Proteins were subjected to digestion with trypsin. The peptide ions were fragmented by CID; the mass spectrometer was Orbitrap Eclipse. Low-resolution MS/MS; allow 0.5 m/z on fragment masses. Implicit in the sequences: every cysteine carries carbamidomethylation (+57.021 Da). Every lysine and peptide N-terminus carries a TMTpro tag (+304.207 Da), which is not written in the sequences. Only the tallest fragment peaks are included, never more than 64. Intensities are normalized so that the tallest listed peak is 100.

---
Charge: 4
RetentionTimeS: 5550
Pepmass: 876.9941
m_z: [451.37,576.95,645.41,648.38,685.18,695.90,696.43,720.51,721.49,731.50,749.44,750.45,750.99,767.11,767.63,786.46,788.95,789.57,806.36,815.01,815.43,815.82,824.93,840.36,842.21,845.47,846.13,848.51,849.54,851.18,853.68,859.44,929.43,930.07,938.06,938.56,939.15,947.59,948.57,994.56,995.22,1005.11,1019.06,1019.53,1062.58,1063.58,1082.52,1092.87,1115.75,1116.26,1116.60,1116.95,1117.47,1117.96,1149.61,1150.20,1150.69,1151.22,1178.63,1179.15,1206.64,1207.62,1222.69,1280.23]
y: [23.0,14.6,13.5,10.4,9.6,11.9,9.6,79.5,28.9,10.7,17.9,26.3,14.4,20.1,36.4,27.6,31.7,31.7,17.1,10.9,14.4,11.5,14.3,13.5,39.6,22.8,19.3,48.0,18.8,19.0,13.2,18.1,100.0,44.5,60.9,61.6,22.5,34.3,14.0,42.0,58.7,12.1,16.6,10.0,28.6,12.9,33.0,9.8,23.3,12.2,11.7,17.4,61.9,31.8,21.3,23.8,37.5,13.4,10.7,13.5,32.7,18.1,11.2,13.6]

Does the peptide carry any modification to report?
Nope.

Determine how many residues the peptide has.
The peptide has 24 residues.

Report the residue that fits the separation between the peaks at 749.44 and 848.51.
Between the peaks lies a gap of 99.07, matching valine (V), for which the residue mass is 99.07.

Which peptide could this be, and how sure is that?
LDDTVVDSGPTLIGQIWTHKPGDK
Probability correct: 0.99

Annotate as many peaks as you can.
451.37 -> y(1) | 576.95 -> y(5)++ | 645.41 -> y(6)++ | 648.38 -> b(3) | 720.51 -> y(4) | 721.49 -> y(4) isotope | 749.44 -> b(4) | 750.45 -> b(12)-H2O++ | 786.46 -> y(16)+++ | 788.95 -> y(8)++ | 848.51 -> b(5) | 849.54 -> b(5) isotope | 929.43 -> b(20)+++ | 938.06 -> y(11)++ | 947.59 -> b(6) | 948.57 -> b(6) isotope | 994.56 -> y(12)++ | 1062.58 -> b(7) | 1063.58 -> b(7) isotope | 1149.61 -> b(8) | 1150.20 -> y(15)++ | 1178.63 -> y(16)++ or a(9) | 1206.64 -> b(9) | 1207.62 -> b(9) isotope

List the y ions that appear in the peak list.
y1, y4, y5, y6, y8, y11, y12, y15 and y16.

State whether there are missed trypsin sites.
No missed sites.

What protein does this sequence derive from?
Putative protease (KY5_3968c, A0A291QBV5), residues 459 to 482.

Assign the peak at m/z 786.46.
The ion at m/z 786.46 is y(16)+++, corresponding to the last 16 residues (GPTLIGQIWTHKPGDK), charge 3+.